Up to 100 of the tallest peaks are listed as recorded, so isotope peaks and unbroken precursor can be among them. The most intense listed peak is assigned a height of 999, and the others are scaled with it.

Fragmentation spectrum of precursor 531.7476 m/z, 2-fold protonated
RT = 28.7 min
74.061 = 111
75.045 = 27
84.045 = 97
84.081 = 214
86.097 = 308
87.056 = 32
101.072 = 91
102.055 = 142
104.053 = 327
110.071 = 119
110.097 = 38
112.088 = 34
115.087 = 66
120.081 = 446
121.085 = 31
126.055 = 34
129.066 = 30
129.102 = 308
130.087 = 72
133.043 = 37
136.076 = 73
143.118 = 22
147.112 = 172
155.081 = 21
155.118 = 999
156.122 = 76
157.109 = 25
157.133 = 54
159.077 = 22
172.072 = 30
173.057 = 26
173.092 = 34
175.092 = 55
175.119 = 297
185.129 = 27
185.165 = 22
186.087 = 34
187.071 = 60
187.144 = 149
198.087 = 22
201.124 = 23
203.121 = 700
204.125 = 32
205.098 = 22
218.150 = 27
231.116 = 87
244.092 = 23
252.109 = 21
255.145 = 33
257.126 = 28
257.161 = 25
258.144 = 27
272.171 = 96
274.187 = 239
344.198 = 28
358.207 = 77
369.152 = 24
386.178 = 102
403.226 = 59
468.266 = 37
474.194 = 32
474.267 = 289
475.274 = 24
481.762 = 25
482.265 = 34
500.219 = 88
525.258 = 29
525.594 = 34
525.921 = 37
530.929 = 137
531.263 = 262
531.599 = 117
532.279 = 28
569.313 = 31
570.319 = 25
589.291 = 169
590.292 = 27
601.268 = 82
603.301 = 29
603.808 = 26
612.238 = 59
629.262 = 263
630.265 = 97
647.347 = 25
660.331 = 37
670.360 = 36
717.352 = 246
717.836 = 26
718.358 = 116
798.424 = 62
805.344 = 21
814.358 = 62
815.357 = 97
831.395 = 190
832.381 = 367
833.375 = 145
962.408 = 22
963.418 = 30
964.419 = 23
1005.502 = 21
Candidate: VMN(deam)GADAEVR
Conf.: 99%
PTMs: deamidation on N3
Error: -0.5 ppm
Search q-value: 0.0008
Order taken from the database: none
Fragment ions: 175.119 (y1), 274.187 (y2), 403.226 (y3), 474.267 (y4), 589.291 (y5), 660.331 (y6), 717.352 (y7), 832.381 (y8), 963.418 (y9), 231.116 (b2), 157.109 (y1-H2O), 257.161 (y2-NH3), 815.357 (y8-NH3), 203.121 (a2), 244.092 (int(N(deam)GA)), 84.045 (imm. E-H2O), 102.055 (imm. E), 104.053 (imm. M), 112.088 (imm. R-NH3), 204.125 (a2 13C), 475.274 (y4 13C), 590.292 (y5 13C), 718.358 (y7 13C), 964.419 (y9 13C)

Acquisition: Sample details: organism: human gut metagenome; material: feces. Protein cleavage by trypsin. Measured on Q Exactive HF.